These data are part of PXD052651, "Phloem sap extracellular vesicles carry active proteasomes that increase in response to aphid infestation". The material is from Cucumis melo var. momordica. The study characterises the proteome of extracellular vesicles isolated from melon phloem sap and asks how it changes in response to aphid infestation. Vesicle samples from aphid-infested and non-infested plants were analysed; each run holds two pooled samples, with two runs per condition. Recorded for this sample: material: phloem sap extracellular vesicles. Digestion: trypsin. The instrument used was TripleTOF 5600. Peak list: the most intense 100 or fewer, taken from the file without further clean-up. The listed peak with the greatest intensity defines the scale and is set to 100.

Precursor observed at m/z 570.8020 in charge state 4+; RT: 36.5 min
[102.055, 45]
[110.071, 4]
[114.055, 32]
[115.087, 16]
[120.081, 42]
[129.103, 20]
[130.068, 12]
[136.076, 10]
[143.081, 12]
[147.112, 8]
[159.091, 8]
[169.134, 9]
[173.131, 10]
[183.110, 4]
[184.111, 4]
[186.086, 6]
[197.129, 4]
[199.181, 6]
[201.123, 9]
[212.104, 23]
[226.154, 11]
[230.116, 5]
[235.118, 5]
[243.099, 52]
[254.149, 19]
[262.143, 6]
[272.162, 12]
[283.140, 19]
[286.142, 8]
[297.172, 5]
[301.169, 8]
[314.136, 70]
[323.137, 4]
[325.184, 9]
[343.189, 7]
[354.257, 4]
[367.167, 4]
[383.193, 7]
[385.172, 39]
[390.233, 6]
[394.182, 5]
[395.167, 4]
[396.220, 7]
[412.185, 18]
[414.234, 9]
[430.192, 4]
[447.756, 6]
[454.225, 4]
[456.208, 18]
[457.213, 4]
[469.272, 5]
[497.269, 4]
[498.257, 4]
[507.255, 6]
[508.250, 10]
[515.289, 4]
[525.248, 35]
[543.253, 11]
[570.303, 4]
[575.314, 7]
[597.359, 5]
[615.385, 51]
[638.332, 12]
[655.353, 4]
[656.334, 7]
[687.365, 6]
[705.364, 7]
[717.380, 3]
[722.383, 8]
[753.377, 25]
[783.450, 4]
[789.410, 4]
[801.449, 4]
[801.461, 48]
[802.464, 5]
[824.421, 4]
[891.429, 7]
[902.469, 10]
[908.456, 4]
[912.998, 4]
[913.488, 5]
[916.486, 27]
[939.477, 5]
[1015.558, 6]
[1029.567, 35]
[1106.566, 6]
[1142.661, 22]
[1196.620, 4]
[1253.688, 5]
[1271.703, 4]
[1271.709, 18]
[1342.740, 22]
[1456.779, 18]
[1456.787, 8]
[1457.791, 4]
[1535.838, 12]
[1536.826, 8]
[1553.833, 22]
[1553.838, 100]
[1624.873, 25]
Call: (+42.01)-AEAAASLAPNAELLDWPKKDK - almost certain
Modified residues: acetylation on the N-terminus | Chemical formula: C102H162N26O33 | Calculated mass: 2279.1798 Da | Precursor error: -0.4 ppm | Share of listed intensity explained: 60% | Backbone bonds with an ion: 18 of 20 | From protein: Lactoylglutathione lyase (E5676_scaffold255G006420, A0A5D3CNL5) | Protein positions: 2-22 | Neutral mass: 2279.179 Da | Order not shown by the fragments: S6-L7, P17-K18
Peak labels: 102.055 imm(E) | 114.055 b1 | 115.087 int(AA-CO) | 129.103 y1-H2O | 143.081 int(AA) | 147.112 y1 | 159.091 imm(W) | 186.086 int(NA) | 201.123 int(SL) | 212.104 int(PN) | 226.154 int(PK) | 230.116 int(AAS) | 243.099 b2 | 254.149 int(ASL-H2O) | 262.143 y2 | 272.162 int(ASL) | 283.140 int(APN) | 286.142 a3 | 314.136 b3 | 367.167 b4-H2O | 385.172 b4 | 390.233 y3 | 412.185 int(PNAE) | 456.208 b5 | 457.213 b5 iso1 | 515.289 y8^2+ | 615.385 y5 | 656.334 b7 | 783.450 y6-H2O | 801.461 y6 | 802.464 y6 iso1 | 824.421 b9 | 912.998 y16^2+ | 916.486 y7 | 1029.567 y8 | 1142.661 y9 | 1253.688 y10-H2O | 1271.703 y10 | 1342.740 y11 | 1456.779 y12 | 1457.791 y12 iso1 | 1535.838 y13-H2O | 1553.833 y13 | 1624.873 y14